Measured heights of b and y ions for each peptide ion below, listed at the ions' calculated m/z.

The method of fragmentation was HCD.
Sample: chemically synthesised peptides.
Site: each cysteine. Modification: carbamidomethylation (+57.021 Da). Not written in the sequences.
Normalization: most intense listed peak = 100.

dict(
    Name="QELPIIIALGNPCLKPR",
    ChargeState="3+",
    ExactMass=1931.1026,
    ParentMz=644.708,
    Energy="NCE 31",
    mass=np.array([175.119, 258.108, 272.172, 371.193, 385.721, 400.267, 442.742, 471.253, 513.351, 527.795, 563.313, 581.329, 619.856, 673.381, 676.398, 694.413, 732.940, 770.434, 781.466, 838.008, 884.477, 941.499, 1054.583, 1125.620, 1238.704, 1351.788]),
    rel=np.array([22, 34, 22, 25, 32, 10, 6, 19, 4, 18, 56, 10, 50, 4, 97, 11, 13, 61, 100, 26, 19, 57, 24, 34, 13, 8]),
    assignment=["y1", "b2", "y2", "b3", "y6++", "y3", "y7++", "y8++", "y4", "y9++", "y10++", "b5", "y11++", "y5", "y12++", "b6", "y13++", "y6", "y14++", "y15++", "y7", "y8", "y9", "y10", "y11", "y12"]
)

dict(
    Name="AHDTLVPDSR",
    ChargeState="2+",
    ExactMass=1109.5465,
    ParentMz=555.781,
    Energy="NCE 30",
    mass=np.array([209.103, 262.151, 324.130, 425.178, 474.231, 520.262, 538.262, 573.299, 637.330, 686.383, 787.431, 849.410, 902.458]),
    rel=np.array([100, 92, 35, 9, 39, 38, 41, 26, 27, 16, 43, 7, 93]),
    assignment=["b2", "y2", "b3", "b4", "y4", "y9++", "b5", "y5", "b6", "y6", "y7", "b8", "y8"]
)

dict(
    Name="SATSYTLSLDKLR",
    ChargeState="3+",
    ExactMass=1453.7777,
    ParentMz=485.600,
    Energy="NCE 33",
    mass=np.array([159.076, 175.119, 208.653, 260.124, 266.166, 288.203, 322.708, 366.224, 416.298, 422.766, 473.290, 531.325, 554.822, 584.298, 598.338, 644.409, 648.862, 684.380, 724.351, 731.441, 844.525, 945.573, 1108.636, 1195.668]),
    rel=np.array([53, 17, 2, 6, 3, 9, 4, 16, 31, 16, 36, 34, 34, 1, 35, 28, 26, 3, 7, 100, 50, 45, 12, 3]),
    assignment=["b2", "y1", "y3++", "b3", "y4++", "y2", "y5++", "y6++", "y3", "y7++", "y8++", "y4", "y9++", "b11++", "y10++", "y5", "y11++", "y12++", "b7", "y6", "y7", "y8", "y9", "y10"]
)

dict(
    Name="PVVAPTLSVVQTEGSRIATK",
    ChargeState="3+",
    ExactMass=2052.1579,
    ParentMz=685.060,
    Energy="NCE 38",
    mass=np.array([147.113, 197.128, 248.160, 296.197, 319.198, 367.234, 432.282, 464.287, 565.334, 588.383, 595.330, 675.415, 678.419, 688.381, 732.436, 744.923, 765.451, 795.446, 843.973, 861.479, 879.491, 962.527, 1090.585, 1189.654, 1288.722, 1375.754, 1488.838, 1589.886]),
    rel=np.array([8, 100, 5, 45, 4, 18, 2, 5, 6, 3, 4, 4, 4, 4, 25, 4, 6, 4, 11, 18, 2, 44, 43, 44, 14, 21, 7, 1]),
    assignment=["y1", "b2", "y2", "b3", "y3", "b4", "y4", "b5", "b6", "y5", "y11++", "y6", "b7", "y13++", "y7", "y14++", "b8", "y15++", "y16++", "y8", "y17++", "y9", "y10", "y11", "y12", "y13", "y14", "y15"]
)

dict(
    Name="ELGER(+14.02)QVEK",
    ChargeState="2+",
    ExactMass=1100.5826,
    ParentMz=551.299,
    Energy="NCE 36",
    mass=np.array([147.113, 243.134, 276.155, 300.155, 337.203, 364.190, 375.224, 401.725, 413.725, 429.198, 430.235, 486.777, 503.282, 599.315, 673.399, 727.373, 802.442, 826.442, 859.463, 955.484, 972.547]),
    rel=np.array([71, 13, 33, 3, 4, 3, 8, 2, 2, 2, 27, 43, 5, 13, 13, 27, 6, 38, 100, 46, 9]),
    assignment=["y1", "b2", "y2", "b3", "y5++", "b6++", "y3", "y6++", "b7++", "b4", "y7++", "y8++", "y4", "b5", "y5", "b6", "y6", "b7", "y7", "b8", "y8"]
)

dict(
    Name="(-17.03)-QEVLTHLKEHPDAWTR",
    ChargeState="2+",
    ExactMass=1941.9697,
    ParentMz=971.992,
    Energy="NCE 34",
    mass=np.array([175.119, 241.082, 276.167, 340.150, 453.234, 533.283, 554.282, 626.825, 691.341, 695.355, 745.363, 745.879, 804.425, 882.422, 932.520, 1011.464, 1061.563, 1139.559, 1198.621, 1252.643, 1389.702, 1410.701, 1490.750]),
    rel=np.array([22, 6, 8, 25, 12, 100, 29, 12, 64, 46, 82, 15, 26, 86, 16, 52, 20, 96, 23, 50, 32, 8, 12]),
    assignment=["y1", "b2", "y2", "b3", "b4", "y4", "b5", "y10++", "b6", "y11++", "y6", "y12++", "b7", "y7", "b8", "y8", "b9", "y9", "b10", "y10", "y11", "b12", "y12"]
)

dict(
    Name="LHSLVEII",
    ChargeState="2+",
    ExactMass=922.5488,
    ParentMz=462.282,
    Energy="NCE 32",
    mass=np.array([132.102, 245.186, 251.150, 338.182, 451.266, 550.335, 679.377, 792.461]),
    rel=np.array([67, 13, 30, 27, 25, 31, 100, 18]),
    assignment=["y1", "y2", "b2", "b3", "b4", "b5", "b6", "b7"]
)

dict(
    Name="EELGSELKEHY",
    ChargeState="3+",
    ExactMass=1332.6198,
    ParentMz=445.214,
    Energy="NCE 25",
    mass=np.array([182.081, 259.092, 319.140, 345.184, 409.706, 448.183, 453.222, 481.733, 538.275, 576.278, 602.796, 689.362, 818.404, 962.458]),
    rel=np.array([4, 3, 2, 4, 3, 2, 12, 100, 37, 3, 2, 3, 1, 1]),
    assignment=["y1", "b2", "y2", "y5++", "y6++", "y3", "y7++", "y8++", "y9++", "y4", "y10++", "y5", "y6", "y8"]
)

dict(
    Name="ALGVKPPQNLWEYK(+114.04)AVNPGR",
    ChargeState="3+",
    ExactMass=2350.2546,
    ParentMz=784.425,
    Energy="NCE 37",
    mass=np.array([175.119, 185.128, 242.150, 329.193, 341.218, 428.243, 443.236, 542.305, 613.342, 791.477, 855.480, 893.455, 905.520, 941.982, 1018.543, 1147.585, 1333.665, 1560.792]),
    rel=np.array([30, 37, 53, 65, 7, 5, 45, 41, 100, 13, 40, 7, 29, 24, 75, 56, 40, 6]),
    assignment=["y1", "b2", "b3", "y3", "b4", "y7++", "y4", "y5", "y6", "b8", "y7", "y14++", "b9", "y15++", "y8", "y9", "y10", "y12"]
)

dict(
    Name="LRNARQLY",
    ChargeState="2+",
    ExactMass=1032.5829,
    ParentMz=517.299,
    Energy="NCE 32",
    mass=np.array([182.081, 270.192, 295.165, 306.190, 370.220, 384.235, 426.762, 455.272, 460.757, 579.325, 611.374, 650.362, 764.405]),
    rel=np.array([49, 17, 13, 55, 49, 8, 35, 4, 16, 8, 19, 19, 100]),
    assignment=["y1", "b2", "y2", "b5++", "b6++", "b3", "b7++", "b4", "y7++", "y4", "b5", "y5", "y6"]
)

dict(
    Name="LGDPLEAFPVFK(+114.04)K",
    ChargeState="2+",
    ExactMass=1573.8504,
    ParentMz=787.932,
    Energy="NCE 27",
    mass=np.array([147.113, 171.113, 286.140, 383.193, 389.251, 496.277, 536.319, 625.319, 635.388, 645.366, 696.356, 702.880, 731.390, 732.440, 843.425, 879.509, 940.477, 950.546, 1039.546, 1079.588, 1186.614, 1192.672, 1289.725, 1404.752, 1428.752, 1461.774]),
    rel=np.array([8, 1, 12, 9, 12, 16, 16, 27, 3, 100, 28, 15, 7, 95, 34, 53, 2, 63, 4, 43, 2, 12, 13, 1, 4, 1]),
    assignment=["y1", "b2", "b3", "b4", "y2", "b5", "y3", "b6", "y4", "y10++", "b7", "y11++", "y12++", "y5", "b8", "y6", "b9", "y7", "b10", "y8", "b11", "y9", "y10", "y11", "b12", "y12"]
)

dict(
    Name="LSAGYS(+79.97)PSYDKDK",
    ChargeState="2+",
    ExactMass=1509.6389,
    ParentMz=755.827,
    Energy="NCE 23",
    mass=np.array([390.235, 492.245, 505.262, 620.250, 655.769, 699.285, 755.357, 852.410, 1019.408, 1121.419, 1239.493]),
    rel=np.array([1, 1, 1, 2, 8, 5, 100, 6, 2, 1, 1]),
    assignment=["y3", "b5", "y4", "y10++", "y11++", "y12++", "y6", "y7", "y8", "b10", "y10"]
)

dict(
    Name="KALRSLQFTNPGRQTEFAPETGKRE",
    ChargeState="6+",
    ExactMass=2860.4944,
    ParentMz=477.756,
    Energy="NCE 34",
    mass=np.array([148.060, 245.143, 272.812, 295.666, 304.162, 335.224, 349.210, 360.188, 399.253, 408.714, 422.210, 432.257, 444.233, 472.787, 489.278, 517.767, 523.311, 535.938, 568.288, 580.333, 590.326, 669.441, 719.368, 797.499, 803.403, 816.421, 851.929, 887.458]),
    rel=np.array([6, 2, 2, 12, 2, 11, 1, 1, 41, 100, 7, 3, 22, 17, 13, 7, 7, 4, 16, 4, 21, 2, 10, 5, 2, 27, 3, 8]),
    assignment=["y1", "y4++", "y7+++", "y5++", "y2", "b6++", "b9+++", "y6++", "b7++", "y7++", "y11+++", "y3", "y8++", "b8++", "y4", "y9++", "b9++", "y14+++", "y15+++", "b10++", "y5", "b6", "y6", "b7", "y14++", "y7", "y15++", "y8"]
)

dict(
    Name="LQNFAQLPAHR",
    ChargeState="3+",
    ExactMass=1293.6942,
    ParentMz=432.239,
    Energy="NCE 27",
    mass=np.array([175.119, 240.638, 242.150, 297.180, 312.178, 356.193, 383.215, 396.727, 470.262, 480.268, 503.261, 527.283, 574.298, 591.312, 593.352, 702.357, 721.410, 792.448, 939.516]),
    rel=np.array([6, 23, 14, 2, 4, 4, 7, 4, 4, 100, 7, 8, 12, 6, 16, 7, 11, 12, 1]),
    assignment=["y1", "y4++", "b2", "y5++", "y2", "b3", "y3", "y7++", "y8++", "y4", "b4", "y9++", "b5", "y10++", "y5", "b6", "y6", "y7", "y8"]
)